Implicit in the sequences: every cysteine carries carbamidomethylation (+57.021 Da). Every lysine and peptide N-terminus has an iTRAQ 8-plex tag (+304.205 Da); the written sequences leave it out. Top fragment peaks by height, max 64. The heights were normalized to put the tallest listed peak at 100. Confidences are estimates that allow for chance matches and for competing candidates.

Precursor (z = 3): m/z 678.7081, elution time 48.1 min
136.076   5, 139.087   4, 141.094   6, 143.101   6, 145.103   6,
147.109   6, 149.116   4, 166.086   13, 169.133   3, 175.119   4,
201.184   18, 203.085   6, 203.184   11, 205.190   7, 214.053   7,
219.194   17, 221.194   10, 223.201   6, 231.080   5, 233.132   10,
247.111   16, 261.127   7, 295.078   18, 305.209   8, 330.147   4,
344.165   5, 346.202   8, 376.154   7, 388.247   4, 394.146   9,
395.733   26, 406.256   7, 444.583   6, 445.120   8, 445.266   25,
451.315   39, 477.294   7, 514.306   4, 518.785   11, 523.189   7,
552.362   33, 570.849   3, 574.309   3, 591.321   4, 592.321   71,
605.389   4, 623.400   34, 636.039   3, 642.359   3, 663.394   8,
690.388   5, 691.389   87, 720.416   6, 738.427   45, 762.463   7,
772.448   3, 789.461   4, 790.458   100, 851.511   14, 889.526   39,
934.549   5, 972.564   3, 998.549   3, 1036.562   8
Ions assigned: 451.315 is y1+ +K; 552.362 is y2+ +T; 623.400 is y3+ +A; 738.427 is y4+ +D; 851.511 is y5+ +L; 998.549 is y6+ +M[Oxidation]; 406.256 is b1+ +T; 477.294 is b2+ +A; 592.321 is b3+ +D; 691.389 is b4+ +V; 790.458 is b5+ +V; 889.526 is b6+ +V; 1036.562 is b7+ +M[Oxidation]; 605.389 is y3-H2O+; 720.416 is y4-H2O+; 934.549 is y6-CH4SO+; 574.309 is b3-H2O+; 772.448 is b5-H2O+; 972.564 is b7-CH4SO+; 663.394 is a4+; 762.463 is a5+; 233.132 is M[Oxidation]L-CO internal; 247.111 is VM[Oxidation] internal; 261.127 is M[Oxidation]L internal; 295.078 is M[Oxidation]M[Oxidation] internal; 376.154 is M[Oxidation]LD internal; 394.146 is VM[Oxidation]M[Oxidation] internal; 523.189 is M[Oxidation]M[Oxidation]LD internal; 305.209 is cleaved tag
Assignment: TADVVVM[Oxidation]M[Oxidation]LDATK
Confidence: high, 99%
Other contenders: none found
Modifications: oxidation on M7 and oxidation on M8; Elemental formula: C73[13C]14H152N20[15N]2O28S2; Theoretical neutral mass: 2033.0998 Da; Error: +1.3 ppm; Bonds covered: 12 of 12; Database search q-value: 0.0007; Protein: Developmentally-regulated GTP-binding protein 2 (Drg2, A6HF46); Observed mass: 2033.102 Da

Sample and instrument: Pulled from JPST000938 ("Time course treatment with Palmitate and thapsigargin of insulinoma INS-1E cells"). This one is from Rattus rattus. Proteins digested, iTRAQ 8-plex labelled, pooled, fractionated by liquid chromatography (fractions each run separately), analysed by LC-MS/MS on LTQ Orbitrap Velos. Experimental condition: material: INS-1E insulinoma cells; strain: INS-1E. Protein digestion was performed with trypsin. How were the spectra acquired? On LTQ Orbitrap Velos, using HCD.